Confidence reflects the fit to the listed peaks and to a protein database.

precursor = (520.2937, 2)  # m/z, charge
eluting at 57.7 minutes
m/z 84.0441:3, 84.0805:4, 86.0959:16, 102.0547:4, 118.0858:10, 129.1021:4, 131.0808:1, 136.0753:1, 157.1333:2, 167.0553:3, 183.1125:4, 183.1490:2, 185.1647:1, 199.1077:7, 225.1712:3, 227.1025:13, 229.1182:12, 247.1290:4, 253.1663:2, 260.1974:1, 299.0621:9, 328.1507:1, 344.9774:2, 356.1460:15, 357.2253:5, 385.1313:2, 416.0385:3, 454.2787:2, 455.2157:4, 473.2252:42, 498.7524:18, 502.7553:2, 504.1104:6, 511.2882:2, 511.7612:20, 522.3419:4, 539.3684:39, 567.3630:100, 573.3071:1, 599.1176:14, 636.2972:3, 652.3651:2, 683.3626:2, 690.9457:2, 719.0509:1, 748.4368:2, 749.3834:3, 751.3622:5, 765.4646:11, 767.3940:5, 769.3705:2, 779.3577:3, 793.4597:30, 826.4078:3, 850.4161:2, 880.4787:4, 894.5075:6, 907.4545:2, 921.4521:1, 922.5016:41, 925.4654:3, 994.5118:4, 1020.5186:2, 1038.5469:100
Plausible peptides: {"RLSPIPEEV": "almost certain"}
Modified residues: none | Molecular formula: C46H78N12O15 | Theoretical neutral mass: 1038.5710 Da | Share of listed intensity explained: 59% | Backbone bonds with an ion: 5 of 8 | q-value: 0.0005 | Protein: Remodeling and spacing factor 1 (RSF1, Q96T23) | Organism: Homo sapiens | Order taken from the database: R1-S3, P6-E7
Fragment matches:
m/z 84.0441:3 <E-H2O immonium>, 84.0805:4 <unknown>, 86.0959:16 <L/I immonium>, 102.0547:4 <E immonium>, 118.0858:10 <y1>, 129.1021:4 <unknown>, 131.0808:1 <unknown>, 136.0753:1 <unknown>, 157.1333:2 <unknown>, 167.0553:3 <unknown>, 183.1125:4 <unknown>, 183.1490:2 <unknown>, 185.1647:1 <unknown>, 199.1077:7 <int PE-CO>, 225.1712:3 <unknown>, 227.1025:13 <int PE>, 229.1182:12 <y2-H2O>, 247.1290:4 <y2>, 253.1663:2 <b2-NH3>, 260.1974:1 <unknown>, 299.0621:9 <unknown>, 328.1507:1 <unknown>, 344.9774:2 <unknown>, 356.1460:15 <int PEE>, 357.2253:5 <b3>, 385.1313:2 <unknown>, 416.0385:3 <unknown>, 454.2787:2 <b4>, 455.2157:4 <y4-H2O>, 473.2252:42 <y4>, 498.7524:18 <unknown>, 502.7553:2 <unknown>, 504.1104:6 <unknown>, 511.2882:2 <prec-H2O^2+>, 511.7612:20 <unknown>, 522.3419:4 <unknown>, 539.3684:39 <a5>, 567.3630:100 <b5>, 573.3071:1 <unknown>, 599.1176:14 <unknown>, 636.2972:3 <unknown>, 652.3651:2 <unknown>, 683.3626:2 <y6>, 690.9457:2 <unknown>, 719.0509:1 <unknown>, 748.4368:2 <unknown>, 749.3834:3 <unknown>, 751.3622:5 <unknown>, 765.4646:11 <a7>, 767.3940:5 <unknown>, 769.3705:2 <unknown>, 779.3577:3 <unknown>, 793.4597:30 <b7>, 826.4078:3 <unknown>, 850.4161:2 <unknown>, 880.4787:4 <unknown>, 894.5075:6 <a8>, 907.4545:2 <unknown>, 921.4521:1 <unknown>, 922.5016:41 <b8>, 925.4654:3 <unknown>, 994.5118:4 <unknown>, 1020.5186:2 <unknown>, 1038.5469:100 <unknown>

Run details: Sample source (organism): Homo sapiens. Recorded for this sample: run type: fraction series; strain: SK-N-MC expressing HLA-A*02:01; material: cells; health: Ewing sarcoma; treatment: untreated; extract: HLA class I peptides (bb7.2 immunoprecipitation); fraction: 9. Sample preparation did not include digestion with a protease. The experiment used Orbitrap Fusion as its mass spectrometer.